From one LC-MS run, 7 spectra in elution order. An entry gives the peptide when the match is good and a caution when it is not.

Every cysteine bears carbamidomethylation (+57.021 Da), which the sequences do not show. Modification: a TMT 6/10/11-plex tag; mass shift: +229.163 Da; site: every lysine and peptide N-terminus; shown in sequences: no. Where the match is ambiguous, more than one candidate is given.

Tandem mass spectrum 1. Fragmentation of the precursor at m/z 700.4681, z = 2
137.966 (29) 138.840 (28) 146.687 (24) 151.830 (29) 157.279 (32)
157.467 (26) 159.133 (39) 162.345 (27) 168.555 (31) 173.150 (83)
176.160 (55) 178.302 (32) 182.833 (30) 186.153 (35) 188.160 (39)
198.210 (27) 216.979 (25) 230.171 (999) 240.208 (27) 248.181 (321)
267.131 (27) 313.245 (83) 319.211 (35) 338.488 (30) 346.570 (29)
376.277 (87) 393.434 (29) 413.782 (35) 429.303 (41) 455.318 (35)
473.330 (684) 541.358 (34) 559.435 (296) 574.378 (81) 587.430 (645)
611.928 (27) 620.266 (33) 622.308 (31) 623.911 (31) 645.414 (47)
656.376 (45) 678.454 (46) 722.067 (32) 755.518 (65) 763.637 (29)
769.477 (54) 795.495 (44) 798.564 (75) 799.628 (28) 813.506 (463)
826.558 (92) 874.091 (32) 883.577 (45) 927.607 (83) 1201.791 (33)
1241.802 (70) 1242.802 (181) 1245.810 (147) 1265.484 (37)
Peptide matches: {"KPAATPK": "99%"}
Modifications: only the fixed ones
Calculated mass: 1398.9167 Da
Precursor error: +3.5 ppm
Residues whose order the peaks leave open: P2-A3
Assignments: 376.277 is y1; 473.330 is y2; 574.378 is y3; 645.414 is y4; 813.506 is y6; 587.430 is b1; 755.518 is b3; 826.558 is b4; 413.782 is b4^2; 927.607 is b5; 455.318 is y2-H2O; 795.495 is y6-H2O; 559.435 is a1; 798.564 is a4; 230.171 is tag ion

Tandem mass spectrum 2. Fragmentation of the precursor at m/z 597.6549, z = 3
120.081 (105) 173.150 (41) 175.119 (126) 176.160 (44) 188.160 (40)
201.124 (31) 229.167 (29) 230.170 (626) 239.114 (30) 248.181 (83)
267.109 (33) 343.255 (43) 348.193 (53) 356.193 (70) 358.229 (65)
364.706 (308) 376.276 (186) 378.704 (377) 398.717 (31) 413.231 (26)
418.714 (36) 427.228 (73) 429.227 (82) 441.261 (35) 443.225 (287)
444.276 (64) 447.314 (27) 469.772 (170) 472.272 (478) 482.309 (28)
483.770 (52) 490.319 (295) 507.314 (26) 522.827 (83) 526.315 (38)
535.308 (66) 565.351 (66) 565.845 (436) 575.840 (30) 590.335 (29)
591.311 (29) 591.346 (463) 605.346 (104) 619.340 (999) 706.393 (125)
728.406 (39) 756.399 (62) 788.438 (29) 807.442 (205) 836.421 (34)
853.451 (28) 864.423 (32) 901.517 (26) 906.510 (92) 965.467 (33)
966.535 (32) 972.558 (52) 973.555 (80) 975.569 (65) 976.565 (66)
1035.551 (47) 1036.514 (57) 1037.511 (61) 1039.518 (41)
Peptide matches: {"GANFHEVTTDNK": "99%"}
Modifications: only the fixed ones
Calculated mass: 1789.9365 Da
Precursor error: +3.6 ppm
Residues whose order the peaks leave open: G1-A2
Assignments: 376.276 is y1; 490.319 is y2; 605.346 is y3; 706.393 is y4; 807.442 is y5; 906.510 is y6; 1035.551 is y7; 358.229 is b2; 472.272 is b3; 619.340 is b4; 756.399 is b5; 378.704 is b5^2; 443.225 is b6^2; 444.276 is a3; 591.346 is a4; 728.406 is a5; 201.124 is int(VT); 239.114 is int(HE-CO); 267.109 is int(HE); 120.081 is F immonium; 230.170 is tag ion

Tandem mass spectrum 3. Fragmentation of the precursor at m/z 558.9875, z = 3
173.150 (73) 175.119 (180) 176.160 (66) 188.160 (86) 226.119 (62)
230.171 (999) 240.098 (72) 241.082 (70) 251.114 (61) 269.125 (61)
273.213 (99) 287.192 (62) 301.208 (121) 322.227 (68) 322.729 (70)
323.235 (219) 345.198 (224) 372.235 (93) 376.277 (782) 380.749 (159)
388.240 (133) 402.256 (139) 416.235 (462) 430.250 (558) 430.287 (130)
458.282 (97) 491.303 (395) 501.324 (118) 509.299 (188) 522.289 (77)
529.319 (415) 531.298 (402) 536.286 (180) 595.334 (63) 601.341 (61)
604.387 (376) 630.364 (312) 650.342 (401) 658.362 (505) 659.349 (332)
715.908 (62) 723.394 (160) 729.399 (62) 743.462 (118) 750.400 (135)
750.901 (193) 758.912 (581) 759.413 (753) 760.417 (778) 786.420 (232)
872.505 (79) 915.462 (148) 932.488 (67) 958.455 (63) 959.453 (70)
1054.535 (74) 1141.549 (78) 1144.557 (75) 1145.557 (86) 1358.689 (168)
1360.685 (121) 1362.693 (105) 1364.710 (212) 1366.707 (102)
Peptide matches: {"GEIEQERIDK": "50%", "GEIEQERLDK": "50%"}
Assignments for the leading candidate: 376.277 is y1; 491.303 is y2; 604.387 is y3; 380.749 is y4^2; 509.299 is y6^2; 630.364 is y8^2; 287.192 is b1; 416.235 is b2; 529.319 is b3; 658.362 is b4; 786.420 is b5; 915.462 is b6; 536.286 is b7^2; 650.342 is b9^2; 743.462 is y4-NH3; 372.235 is y4-NH3^2; 872.505 is y5-NH3; 1054.535 is b7-NH3; 388.240 is a2; 501.324 is a3; 230.171 is tag ion

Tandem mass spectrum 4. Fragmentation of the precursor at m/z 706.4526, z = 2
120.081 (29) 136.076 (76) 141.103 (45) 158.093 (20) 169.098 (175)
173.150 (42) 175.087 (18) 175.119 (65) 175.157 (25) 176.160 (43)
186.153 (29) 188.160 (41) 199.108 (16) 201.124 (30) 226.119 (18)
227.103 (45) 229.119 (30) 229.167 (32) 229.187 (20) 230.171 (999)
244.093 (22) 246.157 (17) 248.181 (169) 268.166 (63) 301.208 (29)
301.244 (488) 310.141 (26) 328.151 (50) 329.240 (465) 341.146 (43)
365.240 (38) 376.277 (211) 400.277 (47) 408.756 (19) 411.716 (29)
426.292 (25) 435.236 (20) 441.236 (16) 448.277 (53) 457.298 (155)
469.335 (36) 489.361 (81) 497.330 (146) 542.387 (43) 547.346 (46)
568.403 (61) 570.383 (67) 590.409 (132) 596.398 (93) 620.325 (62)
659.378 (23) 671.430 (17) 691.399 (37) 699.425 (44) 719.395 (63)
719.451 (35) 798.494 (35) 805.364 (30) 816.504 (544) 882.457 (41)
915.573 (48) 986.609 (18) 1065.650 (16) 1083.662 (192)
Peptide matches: {"VPAVPETLK": "99%"}
Modifications: only the fixed ones
Calculated mass: 1410.8852 Da
Precursor error: +3.9 ppm
Residues whose order the peaks leave open: none
Assignments: 376.277 is y1; 489.361 is y2; 590.409 is y3; 719.451 is y4; 816.504 is y5; 408.756 is y5^2; 915.573 is y6; 986.609 is y7; 1083.662 is y8; 329.240 is b1; 426.292 is b2; 497.330 is b3; 596.398 is b4; 798.494 is y5-H2O; 1065.650 is y8-H2O; 301.244 is a1; 469.335 is a3; 568.403 is a4; 141.103 is int(PA-CO); 169.098 is int(PA); 199.108 is int(PE-CO); 227.103 is int(PE); 268.166 is int(PAV); 310.141 is int(PET-H2O); 328.151 is int(PET); 441.236 is int(PETL); 230.171 is tag ion

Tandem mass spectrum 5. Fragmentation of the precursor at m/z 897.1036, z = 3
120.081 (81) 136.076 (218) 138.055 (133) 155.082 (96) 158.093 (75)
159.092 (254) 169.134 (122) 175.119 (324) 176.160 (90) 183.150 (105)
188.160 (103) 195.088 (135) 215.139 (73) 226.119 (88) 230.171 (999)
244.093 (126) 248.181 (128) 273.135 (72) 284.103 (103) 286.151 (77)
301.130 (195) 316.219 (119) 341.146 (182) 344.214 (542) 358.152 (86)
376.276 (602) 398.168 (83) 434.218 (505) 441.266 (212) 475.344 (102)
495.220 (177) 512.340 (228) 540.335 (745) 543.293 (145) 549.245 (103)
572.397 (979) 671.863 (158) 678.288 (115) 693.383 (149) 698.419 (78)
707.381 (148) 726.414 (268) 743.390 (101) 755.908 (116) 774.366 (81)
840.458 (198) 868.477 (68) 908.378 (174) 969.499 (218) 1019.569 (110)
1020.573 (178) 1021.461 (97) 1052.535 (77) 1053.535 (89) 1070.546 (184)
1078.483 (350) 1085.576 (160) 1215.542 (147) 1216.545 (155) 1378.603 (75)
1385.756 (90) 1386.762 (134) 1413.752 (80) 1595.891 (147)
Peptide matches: {"NPVWNETLQYHGITEEDMQR": "99%"}
Modifications: only the fixed ones
Calculated mass: 2688.2805 Da
Precursor error: +3.1 ppm
Residues whose order the peaks leave open: L8-Q9, T14-E15, M18-Q19
Assignments: 175.119 is y1; 434.218 is y3; 549.245 is y4; 678.288 is y5; 908.378 is y7; 1021.461 is y8; 1078.483 is y9; 1215.542 is y10; 1378.603 is y11; 344.214 is b1; 441.266 is b2; 540.335 is b3; 726.414 is b4; 840.458 is b5; 969.499 is b6; 1070.546 is b7; 158.093 is y1-NH3; 286.151 is y2-NH3; 1052.535 is b7-H2O; 316.219 is a1; 512.340 is a3; 698.419 is a4; 195.088 is int(HG); 215.139 is int(TL); 244.093 is int(NE); 273.135 is int(WN-CO); 301.130 is int(WN); 358.152 is int(YHG); 136.076 is Y immonium; 159.092 is W immonium; 230.171 is tag ion; 1053.535 is b7-H2O iso1; 1216.545 is y10 iso1

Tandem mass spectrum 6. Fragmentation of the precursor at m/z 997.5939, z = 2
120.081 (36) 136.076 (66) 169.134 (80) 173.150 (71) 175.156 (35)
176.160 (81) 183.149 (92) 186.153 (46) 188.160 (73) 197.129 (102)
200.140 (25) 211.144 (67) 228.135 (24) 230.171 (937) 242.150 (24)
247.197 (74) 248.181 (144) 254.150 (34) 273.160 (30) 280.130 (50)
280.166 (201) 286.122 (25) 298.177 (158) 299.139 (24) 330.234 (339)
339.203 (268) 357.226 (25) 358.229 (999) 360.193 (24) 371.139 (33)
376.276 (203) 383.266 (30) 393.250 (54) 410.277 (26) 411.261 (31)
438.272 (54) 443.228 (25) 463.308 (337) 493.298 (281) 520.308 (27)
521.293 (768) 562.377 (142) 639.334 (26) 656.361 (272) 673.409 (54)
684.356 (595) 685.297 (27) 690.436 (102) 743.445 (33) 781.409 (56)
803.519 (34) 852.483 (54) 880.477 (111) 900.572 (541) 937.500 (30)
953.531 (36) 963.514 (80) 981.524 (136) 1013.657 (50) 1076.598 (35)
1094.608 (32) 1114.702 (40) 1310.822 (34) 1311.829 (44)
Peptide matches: {"QYYPVTIPLQVSK": "99%"}
Modifications: only the fixed ones
Calculated mass: 1993.1654 Da
Precursor error: +3.9 ppm
Residues whose order the peaks leave open: none
Assignments: 376.276 is y1; 463.308 is y2; 562.377 is y3; 690.436 is y4; 803.519 is y5; 900.572 is y6; 1013.657 is y7; 1114.702 is y8; 1310.822 is y10; 358.229 is b1; 521.293 is b2; 684.356 is b3; 781.409 is b4; 880.477 is b5; 981.524 is b6; 1094.608 is b7; 673.409 is y4-NH3; 963.514 is b6-H2O; 1076.598 is b7-H2O; 330.234 is a1; 493.298 is a2; 656.361 is a3; 852.483 is a5; 953.531 is a6; 169.134 is int(PV-CO); 183.149 is int(IP-CO); 197.129 is int(PV); 200.140 is int(QV-CO); 211.144 is int(IP); 228.135 is int(QV); 242.150 is int(LQ); 280.166 is int(PVT-H2O); 298.177 is int(PVT); 339.203 is int(PLQ); 360.193 is int(YPV); 411.261 is int(PVTI); 438.272 is int(PLQV); 136.076 is Y immonium; 230.171 is tag ion; 1311.829 is y10 iso1

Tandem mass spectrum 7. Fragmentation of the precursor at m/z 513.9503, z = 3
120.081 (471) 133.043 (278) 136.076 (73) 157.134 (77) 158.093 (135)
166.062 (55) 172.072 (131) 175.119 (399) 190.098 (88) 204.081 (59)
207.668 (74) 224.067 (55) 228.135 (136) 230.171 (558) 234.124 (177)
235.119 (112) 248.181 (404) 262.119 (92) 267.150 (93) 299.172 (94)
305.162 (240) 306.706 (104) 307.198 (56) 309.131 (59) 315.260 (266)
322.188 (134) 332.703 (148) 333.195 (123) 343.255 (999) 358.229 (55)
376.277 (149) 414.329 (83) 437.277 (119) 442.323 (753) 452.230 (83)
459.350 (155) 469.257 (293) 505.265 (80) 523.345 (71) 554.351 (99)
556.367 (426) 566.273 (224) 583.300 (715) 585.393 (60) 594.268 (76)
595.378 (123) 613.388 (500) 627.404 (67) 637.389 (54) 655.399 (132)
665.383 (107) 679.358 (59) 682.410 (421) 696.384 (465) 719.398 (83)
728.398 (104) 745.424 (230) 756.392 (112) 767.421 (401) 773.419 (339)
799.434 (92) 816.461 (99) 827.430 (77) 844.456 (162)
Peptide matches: {"LVNGCALNFFR": "99%"}
Modifications: only the fixed ones
Calculated mass: 1538.8231 Da
Precursor error: +3.9 ppm
Residues whose order the peaks leave open: none
Assignments: 175.119 is y1; 322.188 is y2; 469.257 is y3; 583.300 is y4; 696.384 is y5; 767.421 is y6; 343.255 is b1; 442.323 is b2; 556.367 is b3; 613.388 is b4; 773.419 is b5; 844.456 is b6; 158.093 is y1-NH3; 305.162 is y2-NH3; 452.230 is y3-NH3; 566.273 is y4-NH3; 679.358 is y5-NH3; 595.378 is b4-H2O; 756.392 is b5-NH3; 827.430 is b6-NH3; 315.260 is a1; 414.329 is a2; 585.393 is a4; 745.424 is a5; 816.461 is a6; 172.072 is int(NG); 228.135 is int(LN); 234.124 is int(NF-CO); 262.119 is int(NF); 299.172 is int(ALN); 120.081 is F immonium; 133.043 is C(cam) immonium; 230.171 is tag ion

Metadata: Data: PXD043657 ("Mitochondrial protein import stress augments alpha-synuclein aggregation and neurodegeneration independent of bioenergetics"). Taxon: Mus musculus. The sample: material: spinal cord, Triton X-100 insoluble fraction; extract: 0.5% Triton X-100 insoluble fraction. Cleavage enzyme: trypsin. Instrument = Orbitrap Fusion Lumos.